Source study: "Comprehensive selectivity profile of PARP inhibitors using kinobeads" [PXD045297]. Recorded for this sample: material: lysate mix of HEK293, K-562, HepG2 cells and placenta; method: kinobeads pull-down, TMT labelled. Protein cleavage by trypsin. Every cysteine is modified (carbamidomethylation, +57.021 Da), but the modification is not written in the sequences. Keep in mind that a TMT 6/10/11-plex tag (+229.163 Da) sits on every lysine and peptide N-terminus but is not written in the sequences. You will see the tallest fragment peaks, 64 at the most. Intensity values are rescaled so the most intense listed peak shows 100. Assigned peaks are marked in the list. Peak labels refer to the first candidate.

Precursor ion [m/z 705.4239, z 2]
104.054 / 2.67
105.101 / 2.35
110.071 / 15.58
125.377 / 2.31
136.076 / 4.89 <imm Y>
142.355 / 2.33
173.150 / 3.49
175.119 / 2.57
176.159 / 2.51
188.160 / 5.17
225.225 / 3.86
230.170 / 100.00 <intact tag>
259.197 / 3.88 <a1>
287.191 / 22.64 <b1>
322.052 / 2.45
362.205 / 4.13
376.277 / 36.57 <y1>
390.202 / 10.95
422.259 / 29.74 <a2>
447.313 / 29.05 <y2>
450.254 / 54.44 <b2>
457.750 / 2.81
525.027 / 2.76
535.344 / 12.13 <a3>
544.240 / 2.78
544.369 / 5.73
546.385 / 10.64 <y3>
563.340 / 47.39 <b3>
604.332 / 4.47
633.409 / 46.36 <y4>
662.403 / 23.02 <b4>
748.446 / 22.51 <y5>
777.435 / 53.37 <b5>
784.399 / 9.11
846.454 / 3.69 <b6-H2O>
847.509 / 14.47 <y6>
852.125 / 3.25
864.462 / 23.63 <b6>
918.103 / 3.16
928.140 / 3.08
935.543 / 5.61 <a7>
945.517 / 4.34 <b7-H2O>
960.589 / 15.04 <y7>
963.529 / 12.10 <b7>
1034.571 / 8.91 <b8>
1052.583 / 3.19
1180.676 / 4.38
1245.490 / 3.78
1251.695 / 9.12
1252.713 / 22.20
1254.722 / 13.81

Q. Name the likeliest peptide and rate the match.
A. GYLVDSVAK
Probability: 99%
Lower-ranked matches: n/a